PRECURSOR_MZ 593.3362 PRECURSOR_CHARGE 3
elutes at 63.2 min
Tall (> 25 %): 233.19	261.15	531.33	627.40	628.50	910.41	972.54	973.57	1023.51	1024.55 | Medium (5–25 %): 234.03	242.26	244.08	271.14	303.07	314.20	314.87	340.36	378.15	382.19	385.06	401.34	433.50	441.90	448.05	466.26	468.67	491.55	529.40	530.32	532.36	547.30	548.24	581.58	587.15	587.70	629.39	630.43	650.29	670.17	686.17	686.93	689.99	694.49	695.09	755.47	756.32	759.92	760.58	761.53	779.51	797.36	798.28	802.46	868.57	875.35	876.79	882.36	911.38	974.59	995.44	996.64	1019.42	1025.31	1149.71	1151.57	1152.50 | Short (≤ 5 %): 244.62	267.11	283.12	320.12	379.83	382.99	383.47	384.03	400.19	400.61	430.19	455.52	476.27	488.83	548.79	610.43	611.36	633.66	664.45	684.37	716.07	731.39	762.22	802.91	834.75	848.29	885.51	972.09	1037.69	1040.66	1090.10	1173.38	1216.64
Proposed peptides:
  SSGFRDFLLKPELLR - 99%
Mods: none
Formula: C82H132N22O22
Calculated monoisotopic mass: 1776.9887 Da
Precursor mass error: -1.1 ppm
Intensity explained: 32%
Bonds covered: 7 of 14
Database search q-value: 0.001
Precursor neutral mass: 1776.987 Da
Cleavage: one end was not made by the enzyme
Stretches of unproven order: S1-D6, L13-R15
Peaks accounted for: 401.34: y(3) | 530.32: y(4) | 627.40: y(5) | 314.20: y(5)²⁺ | 755.47: y(6) | 868.57: y(7) | 491.55: y(8)²⁺ | 650.29: b(6) | 797.36: b(7) | 910.41: b(8) | 1023.51: b(9) | 1151.57: b(10) | 271.14: y(2)-NH3 | 587.70: prec-H2O³⁺ | 798.28: b(7) iso1 | 911.38: b(8) iso1 | 1024.55: b(9) iso1 | 1152.50: b(10) iso1

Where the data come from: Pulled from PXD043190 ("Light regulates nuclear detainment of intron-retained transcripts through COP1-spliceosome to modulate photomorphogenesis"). This one is from Arabidopsis thaliana. Conditions of this sample: genotype: DCS5 overexpression (YFP tag); treatment: immunoprecipitation bait DCS5 (YFP tag). Digestion protease: trypsin. For these measurements the instrument was Orbitrap Fusion and fragmentation was done by HCD. Expect fragment mass errors of up to 0.5 m/z.